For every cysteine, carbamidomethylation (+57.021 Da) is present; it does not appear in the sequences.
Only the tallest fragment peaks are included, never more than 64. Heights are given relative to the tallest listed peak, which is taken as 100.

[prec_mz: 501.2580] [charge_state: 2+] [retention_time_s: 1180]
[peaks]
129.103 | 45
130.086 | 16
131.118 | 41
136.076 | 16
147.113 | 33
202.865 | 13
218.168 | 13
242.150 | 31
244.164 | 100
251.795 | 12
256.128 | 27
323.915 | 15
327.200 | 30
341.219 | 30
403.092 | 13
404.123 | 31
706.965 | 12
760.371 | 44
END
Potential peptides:
#1 IQLCQDPK	0.90
Theoretical neutral mass: 1000.5012 Da
Precursor error: +0.3 ppm
Intensity explained: 57%
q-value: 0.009
Observed mass: 1000.501 Da
Annotation:
m/z 147.113: y_1
m/z 244.164: y_2
m/z 760.371: y_6
m/z 242.150: b_2
m/z 129.103: y_1-H2O
m/z 130.086: y_1-NH3
m/z 404.123: int(CQD)

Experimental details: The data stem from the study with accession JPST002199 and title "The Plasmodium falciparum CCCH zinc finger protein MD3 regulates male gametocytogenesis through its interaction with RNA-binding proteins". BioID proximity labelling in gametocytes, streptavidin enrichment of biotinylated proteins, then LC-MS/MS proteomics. Experimental condition: organism: Plasmodium falciparum. The protease used was trypsin. The experiment used HCD for fragmentation.